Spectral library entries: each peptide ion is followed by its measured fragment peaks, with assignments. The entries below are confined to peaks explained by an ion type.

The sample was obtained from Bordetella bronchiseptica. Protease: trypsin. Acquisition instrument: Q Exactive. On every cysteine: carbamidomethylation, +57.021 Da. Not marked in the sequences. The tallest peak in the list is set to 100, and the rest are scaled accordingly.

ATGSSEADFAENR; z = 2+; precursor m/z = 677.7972
ion at 102.055, 9 = imm(E)
ion at 112.087, 6 = imm(R-NH3)
ion at 120.081, 14 = imm(F)
ion at 145.061, 11 = int GS
ion at 145.097, 55 = a(2)
ion at 155.082, 41 = b(2)-H2O
ion at 158.093, 5 = y(1)-NH3
ion at 159.077, 17 = int TG
ion at 173.092, 58 = b(2)
ion at 175.119, 32 = y(1)
ion at 189.087, 6 = int SE-CO
ion at 199.071, 12 = int SE-H2O
ion at 201.087, 7 = int EA
ion at 212.103, 42 = b(3)-H2O
ion at 217.082, 19 = int SE
ion at 228.098, 9 = int TGS-H2O
ion at 246.109, 6 = int TGS
ion at 270.108, 8 = int SEA-H2O
ion at 272.132, 14 = y(2)-NH3
ion at 288.120, 7 = int SEA
ion at 289.162, 50 = y(2)
ion at 297.120, 8 = int AEN-H2O
ion at 299.135, 8 = b(4)-H2O
ion at 315.130, 9 = int AEN
ion at 317.146, 8 = b(4)
ion at 334.141, 6 = int ADF
ion at 386.167, 5 = b(5)-H2O
ion at 418.206, 19 = y(3)
ion at 489.242, 37 = y(4)
ion at 515.210, 6 = b(6)-H2O
ion at 619.282, 5 = y(5)-NH3
ion at 636.310, 90 = y(5)
ion at 751.338, 65 = y(6)
ion at 822.375, 100 = y(7)
ion at 933.400, 8 = y(8)-H2O
ion at 951.416, 46 = y(8)
ion at 1020.442, 5 = y(9)-H2O
ion at 1038.450, 61 = y(9)
ion at 1125.481, 24 = y(10)
ion at 1164.497, 8 = y(11)-H2O
ion at 1182.505, 59 = y(11)
Posterior probability: 99%

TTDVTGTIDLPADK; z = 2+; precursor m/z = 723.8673
ion at 129.102, 35 = y(1)-H2O
ion at 130.086, 47 = y(1)-NH3
ion at 141.065, 8 = int TG-H2O
ion at 141.102, 8 = int PA-CO
ion at 147.113, 21 = y(1)
ion at 159.076, 11 = int TG
ion at 169.097, 14 = int PA
ion at 175.106, 33 = a(2)
ion at 185.092, 34 = b(2)-H2O
ion at 187.144, 14 = int TI-CO
ion at 197.128, 8 = int TI-H2O
ion at 201.123, 13 = int VT
ion at 203.103, 30 = b(2)
ion at 215.138, 7 = int TI
ion at 217.082, 11 = int TD
ion at 262.139, 19 = y(2)
ion at 284.123, 20 = int PAD
ion at 300.119, 56 = b(3)-H2O
ion at 316.148, 6 = y(3)-NH3
ion at 318.129, 52 = b(3)
ion at 389.201, 10 = a(4)
ion at 417.195, 9 = b(4)
ion at 430.229, 100 = y(4)
ion at 543.312, 19 = y(5)
ion at 658.338, 9 = y(6)
ion at 771.421, 8 = y(7)
ion at 872.474, 8 = y(8)
ion at 929.505, 20 = y(9)
ion at 1030.541, 20 = y(10)
ion at 1244.620, 8 = y(12)
Posterior probability: 99%

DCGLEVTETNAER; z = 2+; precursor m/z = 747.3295
ion at 102.056, 14 = imm(E)
ion at 112.087, 12 = imm(R-NH3)
ion at 133.044, 7 = imm(C(cam))
ion at 143.118, 15 = int GL-CO
ion at 158.093, 18 = y(1)-NH3
ion at 171.113, 17 = int GL
ion at 175.119, 71 = y(1)
ion at 201.123, 14 = int VT
ion at 218.059, 9 = int CG
ion at 248.071, 9 = a(2)
ion at 276.066, 38 = b(2)
ion at 287.137, 10 = y(2)-NH3
ion at 300.153, 9 = int GLE
ion at 331.144, 8 = int CGL
ion at 333.086, 100 = b(3)
ion at 418.176, 21 = a(4)
ion at 446.173, 22 = b(4)
ion at 489.238, 10 = y(4)
ion at 575.214, 9 = b(5)
ion at 590.287, 31 = y(5)
ion at 719.336, 30 = y(6)
ion at 820.380, 92 = y(7)
ion at 919.451, 77 = y(8)
ion at 1030.488, 14 = y(9)-H2O
ion at 1048.493, 79 = y(9)
ion at 1218.595, 30 = y(11)
Posterior probability: 99%

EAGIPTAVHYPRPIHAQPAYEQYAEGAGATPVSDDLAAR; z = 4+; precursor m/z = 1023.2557
ion at 101.071, 5 = imm(Q)
ion at 102.055, 4 = a(1)
ion at 136.076, 28 = imm(Y)
ion at 169.097, 3 = int PA
ion at 169.133, 13 = int PV-CO
ion at 173.092, 11 = a(2)
ion at 175.119, 10 = y(1)
ion at 183.076, 22 = b(2)-H2O
ion at 197.128, 5 = int PV
ion at 201.087, 11 = b(2)
ion at 230.113, 5 = a(3)
ion at 235.107, 4 = int AY
ion at 240.097, 10 = b(3)-H2O
ion at 258.108, 55 = b(3)
ion at 270.144, 4 = int PTA
ion at 317.193, 4 = y(3)
ion at 343.197, 29 = a(4)
ion at 353.181, 4 = b(4)-H2O
ion at 369.212, 4 = int GIPT
ion at 371.192, 14 = b(4)
ion at 421.171, 3 = int YEQ
ion at 430.276, 18 = y(4)
ion at 472.245, 14 = y(9)^2
ion at 506.270, 4 = int PTAVH
ion at 522.767, 4 = y(10)^2
ion at 545.303, 13 = y(5)
ion at 589.263, 4 = int PAYEQ
ion at 660.334, 4 = y(6)
ion at 669.335, 5 = int PTAVHY
ion at 747.362, 23 = y(7)
ion at 846.430, 8 = y(8)
ion at 919.986, 6 = b(17)^2
ion at 943.482, 100 = y(9)
ion at 1039.515, 4 = b(10)
ion at 1044.530, 27 = y(10)
ion at 1115.567, 11 = y(11)
ion at 1150.087, 5 = b(21)^2
ion at 1154.570, 5 = y(12)-H2O
ion at 1172.590, 28 = y(12)
ion at 1214.117, 9 = b(22)^2
ion at 1243.625, 5 = y(13)
ion at 1282.641, 4 = y(14)-H2O
ion at 1300.647, 10 = y(14)
ion at 1331.170, 4 = b(24)^2
ion at 1429.692, 5 = y(15)
Posterior probability: 99%

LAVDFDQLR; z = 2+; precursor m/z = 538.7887
ion at 120.081, 100 = imm(F)
ion at 157.133, 67 = a(2)
ion at 175.119, 77 = y(1)
ion at 185.128, 60 = b(2)
ion at 416.260, 37 = y(3)
ion at 678.355, 28 = y(5)
ion at 793.385, 48 = y(6)
ion at 892.445, 39 = y(7)
Posterior probability: 99%